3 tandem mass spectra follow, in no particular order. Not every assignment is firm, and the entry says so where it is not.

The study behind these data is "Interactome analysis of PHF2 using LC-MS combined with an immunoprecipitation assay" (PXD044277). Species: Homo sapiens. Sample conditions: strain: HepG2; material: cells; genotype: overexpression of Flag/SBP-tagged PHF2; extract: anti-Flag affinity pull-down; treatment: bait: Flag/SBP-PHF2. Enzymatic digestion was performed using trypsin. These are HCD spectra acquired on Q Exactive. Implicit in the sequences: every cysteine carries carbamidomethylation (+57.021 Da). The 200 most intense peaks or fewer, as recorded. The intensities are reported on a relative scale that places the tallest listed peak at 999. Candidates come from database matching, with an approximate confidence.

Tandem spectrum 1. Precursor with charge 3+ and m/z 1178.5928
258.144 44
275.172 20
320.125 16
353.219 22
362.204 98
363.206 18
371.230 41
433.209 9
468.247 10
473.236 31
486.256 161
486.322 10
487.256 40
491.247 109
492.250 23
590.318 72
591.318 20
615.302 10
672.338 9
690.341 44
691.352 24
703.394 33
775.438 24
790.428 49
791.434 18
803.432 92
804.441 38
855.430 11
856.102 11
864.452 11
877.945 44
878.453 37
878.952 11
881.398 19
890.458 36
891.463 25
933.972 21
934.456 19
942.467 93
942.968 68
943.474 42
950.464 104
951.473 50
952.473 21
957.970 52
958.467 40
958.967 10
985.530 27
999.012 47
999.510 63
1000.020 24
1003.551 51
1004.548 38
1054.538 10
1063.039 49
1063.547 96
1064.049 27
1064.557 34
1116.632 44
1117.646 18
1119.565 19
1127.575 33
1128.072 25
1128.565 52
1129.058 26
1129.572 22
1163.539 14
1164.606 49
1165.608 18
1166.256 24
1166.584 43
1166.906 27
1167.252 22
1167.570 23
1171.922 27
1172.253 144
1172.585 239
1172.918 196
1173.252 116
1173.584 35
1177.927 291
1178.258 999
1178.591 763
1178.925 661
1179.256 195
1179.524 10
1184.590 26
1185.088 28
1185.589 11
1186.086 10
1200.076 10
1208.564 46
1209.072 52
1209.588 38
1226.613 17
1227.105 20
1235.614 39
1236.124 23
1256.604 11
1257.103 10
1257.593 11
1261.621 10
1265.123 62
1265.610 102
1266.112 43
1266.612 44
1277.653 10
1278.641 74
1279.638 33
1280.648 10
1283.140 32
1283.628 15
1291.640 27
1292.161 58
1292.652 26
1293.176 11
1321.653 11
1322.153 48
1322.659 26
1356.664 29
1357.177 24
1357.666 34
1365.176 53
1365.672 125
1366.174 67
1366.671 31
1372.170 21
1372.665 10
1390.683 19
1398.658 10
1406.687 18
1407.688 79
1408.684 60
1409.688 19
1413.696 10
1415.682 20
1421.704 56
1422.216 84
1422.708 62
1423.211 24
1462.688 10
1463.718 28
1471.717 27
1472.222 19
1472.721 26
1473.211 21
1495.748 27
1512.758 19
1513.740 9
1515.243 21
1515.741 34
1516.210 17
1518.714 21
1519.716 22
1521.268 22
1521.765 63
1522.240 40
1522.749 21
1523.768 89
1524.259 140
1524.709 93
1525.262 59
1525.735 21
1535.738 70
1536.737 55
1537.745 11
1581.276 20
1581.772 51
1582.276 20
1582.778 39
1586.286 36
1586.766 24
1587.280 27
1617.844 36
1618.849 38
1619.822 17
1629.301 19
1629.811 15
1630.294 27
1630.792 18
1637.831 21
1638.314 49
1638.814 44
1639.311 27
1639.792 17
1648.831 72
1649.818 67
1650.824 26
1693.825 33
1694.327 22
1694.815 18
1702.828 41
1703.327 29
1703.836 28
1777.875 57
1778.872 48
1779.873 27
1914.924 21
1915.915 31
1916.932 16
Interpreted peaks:
258.144	b2
275.172	y2
320.125	DGF internal
353.219	b3-H2O
362.204	y3
363.206	y3 isotope
371.230	b3
433.209	LDGF internal
468.247	b4-H2O
473.236	y4-H2O
486.256	b4
487.256	b4 isotope
491.247	y4
492.250	y4 isotope
590.318	y5
591.318	y5 isotope
672.338	b6-H2O
690.341	b6
703.394	y6
775.438	a7
790.428	y7
791.434	y7 isotope
803.432	b7
804.441	b7 isotope
877.945	b15²⁺
878.453	b15²⁺ isotope
878.952	b15²⁺ 2nd isotope
890.458	b8
891.463	b8 isotope
933.972	b16-NH3²⁺
942.467	b16²⁺
942.968	b16²⁺ isotope
943.474	b16²⁺ 2nd isotope
950.464	y8
951.473	y8 isotope
952.473	y8 2nd isotope
957.970	y16²⁺
958.467	y16²⁺ isotope
958.967	y16²⁺ 2nd isotope
985.530	b9-H2O
999.012	b17²⁺
999.510	b17²⁺ isotope
1003.551	b9
1004.548	b9 isotope
1054.538	b18-NH3²⁺
1063.039	b18²⁺
1063.547	y9
1064.557	y9 isotope
1116.632	b10
1119.565	y19-H2O²⁺
1127.575	b19²⁺
1128.072	b19²⁺ isotope
1128.565	y19²⁺
1129.058	y19²⁺ isotope
1164.606	y10
1165.608	y10 isotope
1171.922	prec-H2O³⁺
1172.253	prec-NH3³⁺
1172.585	prec-NH3³⁺ isotope
1172.918	prec-NH3³⁺ 2nd isotope
1173.252	prec-NH3³⁺ 3rd isotope
1177.927	prec³⁺
1178.258	prec³⁺ isotope
1178.591	prec³⁺ 2nd isotope
1178.925	prec³⁺ 3rd isotope
1184.590	b20²⁺
1185.088	b20²⁺ isotope
1185.589	b20²⁺ 2nd isotope
1186.086	b20²⁺ 3rd isotope
1200.076	y20-NH3²⁺
1208.564	y20²⁺
1209.072	y20²⁺ isotope
1226.613	b21-NH3²⁺
1227.105	b21-NH3²⁺ isotope
1256.604	y21-NH3²⁺
1257.103	y21-NH3²⁺ isotope
1261.621	y11-NH3
1265.123	y21²⁺
1278.641	y11
1279.638	y11 isotope
1280.648	y11 2nd isotope
1283.140	b22-NH3²⁺
1291.640	b22²⁺
1321.653	y22²⁺
1322.153	y22²⁺ isotope
1322.659	y22²⁺ 2nd isotope
1356.664	y23-NH3²⁺
1357.177	y23-NH3²⁺ isotope
1365.176	y23²⁺
1365.672	y23²⁺ isotope
1366.174	y23²⁺ 2nd isotope
1366.671	y23²⁺ 3rd isotope
1390.683	b12
1406.687	b24-NH3²⁺
1407.688	y12
1408.684	y12 isotope
1409.688	y12 2nd isotope
1421.704	y24²⁺
1422.216	y24²⁺ isotope
1422.708	y24²⁺ 2nd isotope
1423.211	y24²⁺ 3rd isotope
1471.717	b25²⁺
1472.222	b25²⁺ isotope
1472.721	b25²⁺ 2nd isotope
1473.211	b25²⁺ 3rd isotope
1512.758	b26-NH3²⁺
1515.243	y26-NH3²⁺
1515.741	y26-NH3²⁺ isotope
1518.714	y13-NH3
1519.716	y13-NH3 isotope
1521.268	b26²⁺
1521.765	b26²⁺ isotope
1523.768	y26²⁺
1524.259	y26²⁺ isotope
1535.738	y13
1536.737	y13 isotope
1537.745	y13 2nd isotope
1581.276	y27²⁺
1581.772	y27²⁺ isotope
1582.276	y27²⁺ 2nd isotope
1582.778	y27²⁺ 3rd isotope
1617.844	b14
1618.849	b14 isotope
1629.301	b28²⁺
1629.811	b28²⁺ isotope
1637.831	y28²⁺
1648.831	y14
1693.825	y29-NH3²⁺
1694.327	y29-NH3²⁺ isotope
1694.815	y29-NH3²⁺ 2nd isotope
1777.875	y15
1778.872	y15 isotope
1779.873	y15 2nd isotope
1914.924	y16
1915.915	y16 isotope
1916.932	y16 2nd isotope
Best hit: KELDGFLSILCNNLHELQENTICSLVESQK with an M+2 precursor - very strong, 99%

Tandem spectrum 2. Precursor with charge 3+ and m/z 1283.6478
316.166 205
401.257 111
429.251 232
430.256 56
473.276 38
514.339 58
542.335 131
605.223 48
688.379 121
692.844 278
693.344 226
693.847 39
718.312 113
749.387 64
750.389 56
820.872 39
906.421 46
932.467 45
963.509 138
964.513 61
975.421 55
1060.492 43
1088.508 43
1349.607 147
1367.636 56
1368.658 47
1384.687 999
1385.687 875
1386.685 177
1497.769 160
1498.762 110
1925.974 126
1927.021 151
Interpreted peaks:
316.166	PAF internal
429.251	LPAF internal
430.256	LPAF internal isotope
473.276	y4
542.335	PAFLL internal
605.223	b6
688.379	y6
692.844	y12²⁺
693.344	y12²⁺ isotope
693.847	y12²⁺ 2nd isotope
718.312	b7
749.387	y13²⁺
963.509	y17²⁺
975.421	b9
1060.492	y9
1088.508	b10
1349.607	b12
1367.636	y12-NH3
1384.687	y12
1385.687	y12 isotope
1386.685	y12 2nd isotope
1497.769	y13
1498.762	y13 isotope
1925.974	y17
Best hit: N[Deamidated]SEAAMLQELNFGAYLGLPAFLLPLNQEDNTNLAR - strong, 85%

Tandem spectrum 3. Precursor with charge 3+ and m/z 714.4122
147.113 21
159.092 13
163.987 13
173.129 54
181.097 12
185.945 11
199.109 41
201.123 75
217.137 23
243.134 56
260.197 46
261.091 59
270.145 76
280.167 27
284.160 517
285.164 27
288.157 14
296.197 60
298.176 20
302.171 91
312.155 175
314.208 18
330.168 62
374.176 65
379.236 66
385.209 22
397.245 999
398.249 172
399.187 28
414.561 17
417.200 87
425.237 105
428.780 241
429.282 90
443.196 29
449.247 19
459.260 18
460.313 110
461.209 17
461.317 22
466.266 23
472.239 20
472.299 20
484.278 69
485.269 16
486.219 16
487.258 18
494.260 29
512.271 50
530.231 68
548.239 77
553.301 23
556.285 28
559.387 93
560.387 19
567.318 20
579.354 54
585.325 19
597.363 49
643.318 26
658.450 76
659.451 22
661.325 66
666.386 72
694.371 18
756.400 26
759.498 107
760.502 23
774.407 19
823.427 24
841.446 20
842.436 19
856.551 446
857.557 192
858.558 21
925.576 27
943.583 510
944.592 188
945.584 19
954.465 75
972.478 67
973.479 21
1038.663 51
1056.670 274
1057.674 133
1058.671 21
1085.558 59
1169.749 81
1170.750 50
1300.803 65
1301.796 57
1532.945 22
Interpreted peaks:
147.113	y1
173.129	LS-CO internal
181.097	PT-H2O internal
199.109	PT internal
201.123	LS internal
243.134	LE internal
260.197	y2
261.091	EM internal
270.145	LSS-H2O internal
280.167	LSP-H2O internal
284.160	a3
285.164	a3 isotope
288.157	LSS internal
296.197	LLS-H2O internal
298.176	LSP internal
312.155	b3
314.208	LLS internal
330.168	SLE internal
374.176	LEM internal
385.209	SPTV internal
397.245	a4
398.249	a4 isotope
417.200	SSLE internal
425.237	b4
428.780	y8²⁺
429.282	y8²⁺ isotope
460.313	y4
461.209	SLEM internal
461.317	y4 isotope
472.299	y9²⁺
484.278	a5
487.258	LEMI internal
494.260	b5-H2O
512.271	b5
559.387	y5
560.387	y5 isotope
597.363	PTVVSI internal
658.450	y6
659.451	y6 isotope
694.371	b7-H2O
759.498	y7
760.502	y7 isotope
823.427	b8-H2O
856.551	y8
857.557	y8 isotope
858.558	y8 2nd isotope
925.576	y9-H2O
943.583	y9
944.592	y9 isotope
954.465	b9-H2O
972.478	b9
973.479	b9 isotope
1038.663	y10-H2O
1056.670	y10
1057.674	y10 isotope
1058.671	y10 2nd isotope
1085.558	b10
1169.749	y11
1170.750	y11 isotope
1300.803	y12
1301.796	y12 isotope
Best hit: TD[Dehydrated]LLSSLEMILSPTVVSILK - moderate, 75%; else TDLLS[Dehydrated]SLEMILSPTVVSILK - very weak, 10%; else T[Dehydrated]DLLSSLEMILSPTVVSILK - very weak, 5%
The site of the modification is ambiguous.